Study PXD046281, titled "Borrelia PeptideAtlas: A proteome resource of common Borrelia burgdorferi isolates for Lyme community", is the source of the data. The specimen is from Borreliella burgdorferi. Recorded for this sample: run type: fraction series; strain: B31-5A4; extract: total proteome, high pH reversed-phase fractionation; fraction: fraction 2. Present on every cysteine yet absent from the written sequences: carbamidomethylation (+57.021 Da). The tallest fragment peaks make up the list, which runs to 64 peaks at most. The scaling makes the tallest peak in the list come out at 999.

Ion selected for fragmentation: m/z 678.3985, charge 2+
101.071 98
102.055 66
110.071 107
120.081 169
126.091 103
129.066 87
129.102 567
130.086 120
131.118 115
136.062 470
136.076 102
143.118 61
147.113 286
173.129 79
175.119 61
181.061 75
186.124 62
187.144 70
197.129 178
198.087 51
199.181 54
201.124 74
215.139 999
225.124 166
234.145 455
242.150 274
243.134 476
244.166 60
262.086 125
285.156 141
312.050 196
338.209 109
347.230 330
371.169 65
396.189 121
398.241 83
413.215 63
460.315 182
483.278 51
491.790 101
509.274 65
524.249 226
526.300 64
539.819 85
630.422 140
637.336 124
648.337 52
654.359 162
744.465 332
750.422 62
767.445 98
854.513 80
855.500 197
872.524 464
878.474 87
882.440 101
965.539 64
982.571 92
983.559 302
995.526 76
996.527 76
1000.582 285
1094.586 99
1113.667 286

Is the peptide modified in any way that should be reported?
Yes, this peptide carries acetylation on K7.

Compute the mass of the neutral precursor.
A neutral mass of 1354.782 Da follows from (m/z − 1.00728) × 2.

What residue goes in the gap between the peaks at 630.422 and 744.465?
They sit 114.043 apart, and that matches asparagine (N) (residue mass 114.043).

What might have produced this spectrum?
EILQQNK(+42.01)ILSK
Chance of being right: 99%

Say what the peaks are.
147.113,y1
234.145,y2
347.230,y3
460.315,y4
630.422,y5
744.465,y6
872.524,y7
1000.582,y8
1113.667,y9
243.134,b2
129.102,y1-18
130.086,y1-17
854.513,y7-18
855.500,y7-17
982.571,y8-18
983.559,y8-17
491.790,y8-18(2+)
225.124,b2-18
338.209,b3-18
878.474,b7-18
102.055,a1
215.139,a2
173.129,internal LS-28
201.124,internal LS
242.150,internal LQ
285.156,internal NK(+42.01)
371.169,internal QQN
398.241,internal NK(+42.01)I
413.215,internal QNK(+42.01)
526.300,internal QNK(+42.01)I
101.071,Imm-Q
126.091,Imm-K(ac)-17
143.118,Imm-K(ac)

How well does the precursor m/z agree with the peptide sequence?
Calculated m/z: 678.3983; error: +0.3 ppm.